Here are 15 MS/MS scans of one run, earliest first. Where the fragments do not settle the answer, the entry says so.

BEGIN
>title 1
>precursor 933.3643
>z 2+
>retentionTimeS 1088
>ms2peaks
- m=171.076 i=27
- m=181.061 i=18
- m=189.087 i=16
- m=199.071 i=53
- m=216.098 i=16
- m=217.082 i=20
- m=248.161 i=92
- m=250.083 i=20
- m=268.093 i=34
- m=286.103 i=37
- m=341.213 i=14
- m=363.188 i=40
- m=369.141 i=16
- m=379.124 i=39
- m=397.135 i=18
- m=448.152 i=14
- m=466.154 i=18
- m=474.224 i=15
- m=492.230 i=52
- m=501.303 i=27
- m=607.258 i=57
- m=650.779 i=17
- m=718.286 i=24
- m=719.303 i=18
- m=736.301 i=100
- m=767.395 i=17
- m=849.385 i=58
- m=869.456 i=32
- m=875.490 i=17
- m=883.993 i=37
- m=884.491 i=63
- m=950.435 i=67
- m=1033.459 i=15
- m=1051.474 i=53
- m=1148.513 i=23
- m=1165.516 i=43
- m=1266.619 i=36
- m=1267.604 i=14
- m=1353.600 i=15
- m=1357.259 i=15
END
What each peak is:
248.161 y2
363.188 y3
492.230 y4
607.258 y5
736.301 y6
849.385 y7
950.435 y8
1051.474 y9
1165.516 y10
1353.600 y12
217.082 b2
474.224 y4-H2O
718.286 y6-H2O
199.071 b2-H2O
286.103 b3-H3PO4
189.087 a2
216.098 int. TN
Plausible peptides:
  ESS(ph)ESTNTTIEDEDTK | 75%
  ES(ph)SESTNTTIEDEDTK | 15%
The peaks do not settle the modification site.
Protein's organism: Mus musculus
Precursor neutral mass: 1864.714 Da

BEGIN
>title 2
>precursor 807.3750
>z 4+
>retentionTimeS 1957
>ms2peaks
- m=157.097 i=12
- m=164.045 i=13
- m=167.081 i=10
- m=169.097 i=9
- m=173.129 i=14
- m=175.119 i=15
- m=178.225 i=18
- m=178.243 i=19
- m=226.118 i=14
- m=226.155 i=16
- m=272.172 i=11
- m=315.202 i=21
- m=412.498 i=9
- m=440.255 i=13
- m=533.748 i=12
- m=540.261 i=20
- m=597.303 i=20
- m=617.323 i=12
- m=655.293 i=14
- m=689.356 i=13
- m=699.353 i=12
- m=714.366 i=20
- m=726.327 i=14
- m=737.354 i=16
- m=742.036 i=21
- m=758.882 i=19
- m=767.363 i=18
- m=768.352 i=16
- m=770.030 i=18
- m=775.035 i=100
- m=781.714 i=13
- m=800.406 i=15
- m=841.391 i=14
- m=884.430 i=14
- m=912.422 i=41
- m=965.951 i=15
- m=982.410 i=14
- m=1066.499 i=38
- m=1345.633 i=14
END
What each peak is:
315.202 y3
617.323 y6
714.366 y7
982.410 y9
226.155 b2
841.391 b9
912.422 b10
884.430 y9-H3PO4
226.118 int. GAP
Plausible peptides:
  KPGNNEGSGAPSPLSKSS(ph)PATTVTS(ph)PNSTPAK | 15%
  KPGNNEGSGAPS(ph)PLSKSSPATTVTS(ph)PNSTPAK | 15%
The peaks do not settle the modification site.
Precursor neutral mass: 3225.471 Da

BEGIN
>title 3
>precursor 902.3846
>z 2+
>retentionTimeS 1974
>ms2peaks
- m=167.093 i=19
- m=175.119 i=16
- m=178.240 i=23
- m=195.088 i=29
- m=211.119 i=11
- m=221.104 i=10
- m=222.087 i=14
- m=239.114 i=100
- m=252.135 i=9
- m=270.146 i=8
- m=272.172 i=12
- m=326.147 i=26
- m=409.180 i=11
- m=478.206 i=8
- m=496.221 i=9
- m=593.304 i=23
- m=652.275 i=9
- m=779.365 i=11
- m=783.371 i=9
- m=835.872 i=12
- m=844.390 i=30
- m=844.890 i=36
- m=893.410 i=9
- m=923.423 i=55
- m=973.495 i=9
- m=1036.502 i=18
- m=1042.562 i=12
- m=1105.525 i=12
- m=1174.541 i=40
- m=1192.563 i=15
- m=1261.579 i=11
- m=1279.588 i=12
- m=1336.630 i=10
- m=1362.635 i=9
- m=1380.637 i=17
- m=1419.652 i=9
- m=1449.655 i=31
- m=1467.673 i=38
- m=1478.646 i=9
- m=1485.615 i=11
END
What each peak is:
175.119 y1
593.304 y5
779.365 y7
923.423 y9
1036.502 y10
239.114 b2
326.147 b3
1105.525 y11-H3PO4
1192.563 y12-H3PO4
1279.588 y13-H3PO4
1380.637 y14-H3PO4
1467.673 y15-H3PO4
221.104 b2-H2O
409.180 b4-H2O
496.221 b5-H2O
783.371 b8-H3PO4
211.119 a2
Plausible peptides:
  THSTSSS(ph)IGSGESPFSR | 85%
  THSTSS(ph)SIGSGESPFSR | 10%
The peaks do not settle the modification site.
Modified residues: phosphorylation on S7
Protein's organism: Mus musculus
Precursor neutral mass: 1802.755 Da
Order not fixed by the main ion series: T1-H2, T4-S7, G9-S10, G11-E12, S13-S16

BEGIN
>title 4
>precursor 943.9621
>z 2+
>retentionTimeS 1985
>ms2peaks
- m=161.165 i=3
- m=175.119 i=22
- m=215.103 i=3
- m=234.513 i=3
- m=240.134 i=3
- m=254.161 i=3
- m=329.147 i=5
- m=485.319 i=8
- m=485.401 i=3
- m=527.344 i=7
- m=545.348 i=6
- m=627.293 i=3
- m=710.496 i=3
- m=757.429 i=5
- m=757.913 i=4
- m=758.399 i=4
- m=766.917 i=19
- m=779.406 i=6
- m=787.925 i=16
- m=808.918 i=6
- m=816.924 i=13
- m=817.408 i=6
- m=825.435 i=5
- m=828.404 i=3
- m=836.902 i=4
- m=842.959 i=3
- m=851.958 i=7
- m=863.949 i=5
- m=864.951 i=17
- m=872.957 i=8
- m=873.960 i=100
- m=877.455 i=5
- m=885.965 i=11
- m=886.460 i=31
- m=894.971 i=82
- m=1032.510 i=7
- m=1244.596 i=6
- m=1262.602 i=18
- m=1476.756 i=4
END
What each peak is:
175.119 y1
545.348 y4
757.429 y6
836.902 y13²⁺
215.103 b2
329.147 b3
527.344 y4-H2O
787.925 y13-H3PO4²⁺
828.404 y13-NH3²⁺
1032.510 b9-H3PO4
1244.596 b11-H3PO4
894.971 p-H3PO4²⁺
Plausible peptides:
  VDNLTYRTS(ph)PDTLRR | 75%
  VDNLT(ph)YRTSPDTLRR | 5%
  VDNLTYRT(ph)SPDTLRR | 5%
The peaks do not settle the modification site.
Protein's organism: Mus musculus
Precursor neutral mass: 1885.910 Da

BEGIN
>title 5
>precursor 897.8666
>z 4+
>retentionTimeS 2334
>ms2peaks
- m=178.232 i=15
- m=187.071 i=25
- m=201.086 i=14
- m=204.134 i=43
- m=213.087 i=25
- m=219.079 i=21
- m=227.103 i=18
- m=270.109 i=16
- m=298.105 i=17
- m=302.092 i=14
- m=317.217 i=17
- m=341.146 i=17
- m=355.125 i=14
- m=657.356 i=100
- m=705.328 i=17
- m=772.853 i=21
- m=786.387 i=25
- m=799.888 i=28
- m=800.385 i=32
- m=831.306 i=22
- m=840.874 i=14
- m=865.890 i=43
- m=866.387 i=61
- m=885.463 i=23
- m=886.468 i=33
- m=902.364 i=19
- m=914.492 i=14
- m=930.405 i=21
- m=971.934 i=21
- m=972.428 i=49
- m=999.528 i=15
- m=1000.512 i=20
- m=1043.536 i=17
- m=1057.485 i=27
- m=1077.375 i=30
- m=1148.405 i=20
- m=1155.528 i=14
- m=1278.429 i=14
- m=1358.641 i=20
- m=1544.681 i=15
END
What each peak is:
204.134 y2
317.217 y3
657.356 y6
786.387 y7
914.492 y8
1043.536 y9
1358.641 y12
1544.681 y14
772.853 y14²⁺
865.890 y16²⁺
930.405 y17²⁺
1077.375 b10
1148.405 b11
971.934 y18-H2O²⁺
972.428 y18-NH3²⁺
1057.485 y20-NH3²⁺
219.079 a2
187.071 int. DA
201.086 int. AE
227.103 int. EP
341.146 int. PEN
866.387 y16²⁺ M+1
Plausible peptides:
  DMKGGQDDDDAET(ph)GLTEGEGEGEEEKEPENLGK | 45%
  DMKGGQDDDDAETGLT(ph)EGEGEGEEEKEPENLGK | 40%
The peaks do not settle the modification site.
Precursor neutral mass: 3587.437 Da

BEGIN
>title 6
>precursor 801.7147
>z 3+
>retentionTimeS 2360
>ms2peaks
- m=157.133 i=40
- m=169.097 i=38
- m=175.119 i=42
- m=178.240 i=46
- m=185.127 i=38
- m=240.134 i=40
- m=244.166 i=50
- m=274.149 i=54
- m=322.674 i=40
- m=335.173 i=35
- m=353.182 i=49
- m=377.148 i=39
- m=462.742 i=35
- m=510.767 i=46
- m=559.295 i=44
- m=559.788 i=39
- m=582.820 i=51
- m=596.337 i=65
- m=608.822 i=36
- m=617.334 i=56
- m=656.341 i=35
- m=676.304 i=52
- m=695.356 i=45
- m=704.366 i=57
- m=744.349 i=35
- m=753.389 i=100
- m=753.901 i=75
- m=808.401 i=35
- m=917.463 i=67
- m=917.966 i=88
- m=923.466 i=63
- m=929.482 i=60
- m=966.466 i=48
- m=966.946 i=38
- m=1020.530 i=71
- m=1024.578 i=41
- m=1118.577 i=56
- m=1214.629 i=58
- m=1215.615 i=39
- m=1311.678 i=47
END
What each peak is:
175.119 y1
923.466 y9
1020.530 y10
510.767 y10²⁺
559.295 y11²⁺
1214.629 y12
1311.678 y13
656.341 y13²⁺
753.389 y15²⁺
929.482 y19²⁺
808.401 y8-H2O
377.148 b4-H3PO4
353.182 int. APPS
Plausible peptides:
  SS(ph)YGAPPSAPPPPPPPPPQGGSQR | 50%
  S(ph)SYGAPPSAPPPPPPPPPQGGSQR | 25%
  SSY(ph)GAPPSAPPPPPPPPPQGGSQR | 10%
The peaks do not settle the modification site.
Protein's organism: Mus musculus
Precursor neutral mass: 2402.122 Da

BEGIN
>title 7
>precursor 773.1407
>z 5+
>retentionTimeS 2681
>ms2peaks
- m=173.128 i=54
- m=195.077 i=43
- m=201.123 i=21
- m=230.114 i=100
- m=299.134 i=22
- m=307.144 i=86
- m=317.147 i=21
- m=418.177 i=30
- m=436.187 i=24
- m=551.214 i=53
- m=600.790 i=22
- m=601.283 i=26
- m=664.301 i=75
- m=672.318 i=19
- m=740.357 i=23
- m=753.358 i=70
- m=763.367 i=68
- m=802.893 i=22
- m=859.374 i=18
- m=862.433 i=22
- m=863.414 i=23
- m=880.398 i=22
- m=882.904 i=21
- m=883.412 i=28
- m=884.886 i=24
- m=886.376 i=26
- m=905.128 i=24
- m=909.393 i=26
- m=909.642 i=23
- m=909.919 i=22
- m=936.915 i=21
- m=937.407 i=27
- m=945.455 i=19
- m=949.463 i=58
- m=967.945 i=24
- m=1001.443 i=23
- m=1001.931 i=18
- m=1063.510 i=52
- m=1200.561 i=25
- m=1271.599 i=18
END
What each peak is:
307.144 y2
436.187 y3
551.214 y4
664.301 y5
763.367 y6
862.433 y7
949.463 y8
1063.510 y9
1200.561 y10
600.790 y10²⁺
1271.599 y11
753.358 y13²⁺
802.893 y14²⁺
882.904 y15²⁺
230.114 b2
317.147 b3
418.177 y3-H2O
299.134 b3-H2O
173.128 int. SI-CO
201.123 int. SI
883.412 y15²⁺ M+1
Plausible peptides:
  TQSIYDDKNHRESNS(ph)NQC(cam)VYAAHNSVVIDEC(cam)K | 40%
  TQSIYDDKNHRES(ph)NSNQC(cam)VYAAHNSVVIDEC(cam)K | 40%
  TQS(ph)IYDDKNHRESNSNQC(cam)VYAAHNSVVIDEC(cam)K | 5%
The peaks do not settle the modification site.
Precursor neutral mass: 3860.667 Da

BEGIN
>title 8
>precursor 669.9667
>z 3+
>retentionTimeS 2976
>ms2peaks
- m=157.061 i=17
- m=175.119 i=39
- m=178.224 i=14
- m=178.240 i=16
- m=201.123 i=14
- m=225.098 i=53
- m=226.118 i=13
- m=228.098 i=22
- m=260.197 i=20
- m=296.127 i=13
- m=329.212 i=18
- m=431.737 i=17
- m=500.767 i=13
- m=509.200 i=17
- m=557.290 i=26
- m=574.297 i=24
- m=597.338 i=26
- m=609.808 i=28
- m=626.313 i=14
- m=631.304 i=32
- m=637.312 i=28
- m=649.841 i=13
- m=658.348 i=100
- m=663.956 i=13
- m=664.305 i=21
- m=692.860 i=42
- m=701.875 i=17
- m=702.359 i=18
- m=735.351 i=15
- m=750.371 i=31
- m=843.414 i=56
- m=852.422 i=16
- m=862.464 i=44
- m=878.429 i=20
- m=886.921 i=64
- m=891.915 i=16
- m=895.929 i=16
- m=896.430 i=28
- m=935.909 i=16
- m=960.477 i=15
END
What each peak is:
175.119 y1
329.212 y5²⁺
500.767 y8²⁺
574.297 y9²⁺
658.348 y11²⁺
935.909 y15²⁺
225.098 b2
649.841 y11-NH3²⁺
692.860 y12-H3PO4²⁺
750.371 y13-H3PO4²⁺
843.414 y14-H3PO4²⁺
886.921 y15-H3PO4²⁺
637.312 p-H3PO4³⁺
663.956 p-H2O³⁺
Plausible peptides:
  HSWDS(ph)PAFNNDVVQRR | 99%
Modified residues: phosphorylation on S5
Protein's organism: Mus musculus
Precursor neutral mass: 2006.878 Da
Order not fixed by the main ion series: W3-S5, P6-A7, N9-D11, V12-R15

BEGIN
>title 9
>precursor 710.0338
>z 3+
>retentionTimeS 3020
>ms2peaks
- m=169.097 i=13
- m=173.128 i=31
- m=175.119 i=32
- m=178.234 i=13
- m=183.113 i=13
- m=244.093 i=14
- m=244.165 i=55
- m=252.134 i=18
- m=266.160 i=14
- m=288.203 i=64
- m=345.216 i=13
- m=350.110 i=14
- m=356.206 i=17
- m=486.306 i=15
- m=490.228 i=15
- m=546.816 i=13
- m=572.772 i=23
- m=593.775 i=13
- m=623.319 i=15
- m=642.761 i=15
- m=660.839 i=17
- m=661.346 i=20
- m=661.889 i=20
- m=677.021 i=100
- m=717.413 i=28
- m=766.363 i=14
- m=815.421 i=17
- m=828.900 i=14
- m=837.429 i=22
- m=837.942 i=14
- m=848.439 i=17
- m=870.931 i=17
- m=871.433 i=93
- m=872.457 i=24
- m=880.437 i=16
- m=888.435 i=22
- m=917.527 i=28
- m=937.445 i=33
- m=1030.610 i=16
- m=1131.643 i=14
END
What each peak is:
244.165 y2
345.216 y3
717.413 y7
917.527 y9
1030.610 y10
1131.643 y11
266.160 b2
Plausible peptides:
  KHS(ph)PQHTTTLSLSTLATPK | 75%
  KHSPQHT(ph)TTLSLSTLATPK | 10%
The peaks do not settle the modification site.
Precursor neutral mass: 2127.080 Da

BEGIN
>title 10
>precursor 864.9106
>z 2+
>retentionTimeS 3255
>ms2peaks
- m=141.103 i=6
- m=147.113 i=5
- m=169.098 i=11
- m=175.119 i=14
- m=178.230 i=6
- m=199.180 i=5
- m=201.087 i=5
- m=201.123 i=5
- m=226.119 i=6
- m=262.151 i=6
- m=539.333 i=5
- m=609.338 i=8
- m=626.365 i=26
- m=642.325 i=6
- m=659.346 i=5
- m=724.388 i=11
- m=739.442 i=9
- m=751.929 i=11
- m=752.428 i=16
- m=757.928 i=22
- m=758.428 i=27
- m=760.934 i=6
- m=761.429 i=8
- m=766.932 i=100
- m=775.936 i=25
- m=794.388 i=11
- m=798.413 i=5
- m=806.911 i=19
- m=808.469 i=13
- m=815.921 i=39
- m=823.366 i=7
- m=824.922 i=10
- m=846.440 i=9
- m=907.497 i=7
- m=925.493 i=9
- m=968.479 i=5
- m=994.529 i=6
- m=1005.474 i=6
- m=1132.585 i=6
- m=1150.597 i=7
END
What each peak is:
175.119 y1
262.151 y2
626.365 y6
739.442 y7
823.366 b7
609.338 y6-NH3
808.469 y8-H3PO4
994.529 y10-H3PO4
539.333 b5-H3PO4
1005.474 b9-H3PO4
199.180 a2
815.921 p-H3PO4²⁺
Plausible peptides:
  LLRSS(ph)ADS(ph)LPGPISR | 60%
  LLRS(ph)SADS(ph)LPGPISR | 30%
The peaks do not settle the modification site.
Protein's organism: Mus musculus
Precursor neutral mass: 1727.807 Da

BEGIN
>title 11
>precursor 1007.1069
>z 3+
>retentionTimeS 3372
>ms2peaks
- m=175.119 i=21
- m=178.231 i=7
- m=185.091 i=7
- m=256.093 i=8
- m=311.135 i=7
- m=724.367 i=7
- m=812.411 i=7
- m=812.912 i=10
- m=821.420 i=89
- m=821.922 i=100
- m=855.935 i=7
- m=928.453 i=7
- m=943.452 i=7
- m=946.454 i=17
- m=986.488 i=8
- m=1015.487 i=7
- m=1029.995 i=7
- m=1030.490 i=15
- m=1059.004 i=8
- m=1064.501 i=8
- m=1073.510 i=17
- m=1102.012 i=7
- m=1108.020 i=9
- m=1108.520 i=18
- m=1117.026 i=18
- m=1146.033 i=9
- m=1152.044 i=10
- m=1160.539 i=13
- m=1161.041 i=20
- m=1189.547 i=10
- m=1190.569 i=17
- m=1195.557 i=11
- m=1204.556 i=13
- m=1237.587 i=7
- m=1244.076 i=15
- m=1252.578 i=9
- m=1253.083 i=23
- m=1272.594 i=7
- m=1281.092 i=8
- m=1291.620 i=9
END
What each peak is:
175.119 y1
946.454 y7
1190.569 y9
1291.620 y10
724.367 y11²⁺
821.420 y13²⁺
928.453 y7-H2O
812.411 y13-H2O²⁺
812.912 y13-NH3²⁺
855.935 y14-H3PO4²⁺
986.488 y17-H3PO4²⁺
1029.995 y18-H3PO4²⁺
1073.510 y19-H3PO4²⁺
1117.026 y20-H3PO4²⁺
1160.539 y21-H3PO4²⁺
1252.578 y23-H3PO4²⁺
1281.092 y24-H3PO4²⁺
256.093 b3-H2O
185.091 int. PS
821.922 y13²⁺ M+1
1030.490 y18-H3PO4²⁺ M+1
1161.041 y21-H3PO4²⁺ M+1
1253.083 y23-H3PO4²⁺ M+1
Plausible peptides:
  ASDSGPSSSSSSSSS(ph)PPRTPFPYITC(cam)HR | 90%
Modified residues: phosphorylation on S15 and carbamidomethylation on C26
Protein's organism: Mus musculus
Precursor neutral mass: 3018.299 Da
Order not fixed by the main ion series: A1-S15, P20-F21, P22-H27

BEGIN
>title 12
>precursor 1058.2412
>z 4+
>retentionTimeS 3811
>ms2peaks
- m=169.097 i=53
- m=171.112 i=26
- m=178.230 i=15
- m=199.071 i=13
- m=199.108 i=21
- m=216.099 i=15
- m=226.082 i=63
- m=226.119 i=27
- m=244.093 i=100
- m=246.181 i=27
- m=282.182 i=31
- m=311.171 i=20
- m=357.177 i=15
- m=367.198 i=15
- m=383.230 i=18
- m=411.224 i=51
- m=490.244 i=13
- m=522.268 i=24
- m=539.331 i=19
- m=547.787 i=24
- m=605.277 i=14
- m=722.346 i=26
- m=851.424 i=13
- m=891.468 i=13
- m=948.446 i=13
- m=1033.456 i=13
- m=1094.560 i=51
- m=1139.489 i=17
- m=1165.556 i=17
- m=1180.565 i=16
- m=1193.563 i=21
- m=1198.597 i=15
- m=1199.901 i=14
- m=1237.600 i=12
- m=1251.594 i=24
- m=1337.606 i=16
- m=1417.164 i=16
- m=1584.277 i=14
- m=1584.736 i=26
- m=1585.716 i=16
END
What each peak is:
246.181 y2
605.277 y5
948.446 y8
1337.606 y12
244.093 b2
357.177 b3
1033.456 y19-NH3²⁺
1139.489 y21-NH3²⁺
1584.736 y29-NH3²⁺
226.082 b2-H2O
216.099 a2
282.182 int. PAL
411.224 int. PALE
Plausible peptides:
  ENIPT(ph)PALEPQTTVIHNPDGNKESTESSNTTIEDEDVK | 30%
  ENIPTPALEPQTTVIHNPDGNKES(ph)TESSNTTIEDEDVK | 10%
  ENIPTPALEPQTT(ph)VIHNPDGNKESTESSNTTIEDEDVK | 5%
  ENIPTPALEPQT(ph)TVIHNPDGNKESTESSNTTIEDEDVK | 5%
The peaks do not settle the modification site.
Precursor neutral mass: 4228.936 Da

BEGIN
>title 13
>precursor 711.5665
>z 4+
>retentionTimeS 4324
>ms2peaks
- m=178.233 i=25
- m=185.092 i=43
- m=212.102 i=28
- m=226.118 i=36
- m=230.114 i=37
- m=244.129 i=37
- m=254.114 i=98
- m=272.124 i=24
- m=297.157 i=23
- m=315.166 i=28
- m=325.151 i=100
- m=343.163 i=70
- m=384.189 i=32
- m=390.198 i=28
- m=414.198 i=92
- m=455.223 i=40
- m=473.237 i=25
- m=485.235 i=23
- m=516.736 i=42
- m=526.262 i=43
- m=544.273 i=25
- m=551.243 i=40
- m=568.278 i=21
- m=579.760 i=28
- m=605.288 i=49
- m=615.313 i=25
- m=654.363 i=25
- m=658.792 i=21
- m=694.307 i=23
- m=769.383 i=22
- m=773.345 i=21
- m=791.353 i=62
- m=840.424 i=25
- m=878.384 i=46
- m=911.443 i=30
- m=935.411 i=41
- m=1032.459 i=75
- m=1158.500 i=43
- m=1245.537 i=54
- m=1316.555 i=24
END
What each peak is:
390.198 y4
605.288 y7
791.353 y9
878.384 y10
935.411 y11
1032.459 y12
516.736 y12²⁺
185.092 b2
272.124 b3
343.163 b4
414.198 b5
485.235 b6
315.166 y3-H2O
773.345 y9-H2O
551.243 y13-H3PO4²⁺
1158.500 y14-H3PO4
579.760 y14-H3PO4²⁺
1245.537 y15-H3PO4
658.792 y16-H3PO4²⁺
694.307 y17-H3PO4²⁺
254.114 b3-H2O
325.151 b4-H2O
568.278 b7-H2O
244.129 a3
212.102 int. ASA-H2O
230.114 int. ASA
Plausible peptides:
  (ac)-AASAAATAAASAATAASAASGS(ph)PGSGEGSAGGEK | 90%
Modified residues: acetylation on the N-terminus and phosphorylation on S22
Protein's organism: Mus musculus
Precursor neutral mass: 2842.237 Da
Order not fixed by the main ion series: A1-A2, T7-S22, G26-E27, G28-A30, G31-K34

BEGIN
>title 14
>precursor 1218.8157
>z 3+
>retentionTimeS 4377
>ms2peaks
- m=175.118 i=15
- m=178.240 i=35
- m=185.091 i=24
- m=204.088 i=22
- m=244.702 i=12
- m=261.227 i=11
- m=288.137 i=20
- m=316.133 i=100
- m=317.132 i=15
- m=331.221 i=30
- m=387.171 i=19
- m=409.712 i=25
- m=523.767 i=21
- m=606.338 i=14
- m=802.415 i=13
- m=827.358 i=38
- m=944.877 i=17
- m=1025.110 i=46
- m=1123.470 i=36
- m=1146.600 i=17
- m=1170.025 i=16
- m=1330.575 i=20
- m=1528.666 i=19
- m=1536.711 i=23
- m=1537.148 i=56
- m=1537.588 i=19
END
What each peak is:
175.118 y1
331.221 y2
409.712 y7²⁺
523.767 y9²⁺
185.091 b2
316.133 b3
387.171 b4
288.137 a3
Plausible peptides:
  (ac)-AAMAPGGGGS(ph)GSGVNPFLS(ph)DSDEDDDEVAATEDRR | 15%
  (ac)-AAMAPGGGGSGSGVNPFLS(ph)DS(ph)DEDDDEVAATEDRR | 15%
  (ac)-AAMAPGGGGSGS(ph)GVNPFLS(ph)DSDEDDDEVAATEDRR | 15%
  (ac)-AAMAPGGGGS(ph)GSGVNPFLSDS(ph)DEDDDEVAATEDRR | 15%
The peaks do not settle the modification site.
Precursor neutral mass: 3653.425 Da

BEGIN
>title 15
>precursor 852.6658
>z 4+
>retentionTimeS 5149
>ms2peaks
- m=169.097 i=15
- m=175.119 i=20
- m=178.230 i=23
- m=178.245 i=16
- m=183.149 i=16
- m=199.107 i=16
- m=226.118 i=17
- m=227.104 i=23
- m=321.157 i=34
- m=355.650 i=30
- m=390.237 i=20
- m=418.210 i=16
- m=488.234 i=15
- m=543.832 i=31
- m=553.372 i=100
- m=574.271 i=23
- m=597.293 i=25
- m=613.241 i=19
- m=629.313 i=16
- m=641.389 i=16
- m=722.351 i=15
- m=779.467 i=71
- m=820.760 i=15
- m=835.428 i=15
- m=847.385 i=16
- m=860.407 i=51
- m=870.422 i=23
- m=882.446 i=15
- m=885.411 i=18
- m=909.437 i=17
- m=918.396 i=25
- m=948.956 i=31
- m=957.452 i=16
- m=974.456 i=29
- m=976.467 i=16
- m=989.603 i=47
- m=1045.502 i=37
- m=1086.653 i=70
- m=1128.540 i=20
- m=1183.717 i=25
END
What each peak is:
553.372 y5
779.467 y7
390.237 y7²⁺
989.603 y9
1086.653 y10
543.832 y10²⁺
1183.717 y11
574.271 b5
974.456 b9
1045.502 b10
885.411 b8-H2O
1128.540 b11-H2O
918.396 b18-H3PO4²⁺
199.107 int. PE-CO
227.104 int. PE
613.241 int. PPGS(ph)PP
Plausible peptides:
  YSVHSIDTAATSTT(ph)PPGS(ph)PPPPPPLPEPPVLK | 50%
  YSVHSIDTAATST(ph)TPPGS(ph)PPPPPPLPEPPVLK | 10%
  YSVHSIDTAATS(ph)TTPPGS(ph)PPPPPPLPEPPVLK | 10%
  YSVHSIDTAATST(ph)T(ph)PPGSPPPPPPLPEPPVLK | 5%
The peaks do not settle the modification site.
Precursor neutral mass: 3406.634 Da

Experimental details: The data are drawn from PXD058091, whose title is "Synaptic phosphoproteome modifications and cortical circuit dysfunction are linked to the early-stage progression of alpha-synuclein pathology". The origin of the sample is Mus musculus. Conditions of this sample: strain: C57; material: sensorimotor cortex homogenate; treatment: monomeric alpha-synuclein (control); time: 3 months post-injection; extract: phosphopeptide enrichment (PolyMAC). The sample was digested using trypsin. For these measurements the instrument was Orbitrap Fusion Lumos and fragmentation was done by HCD.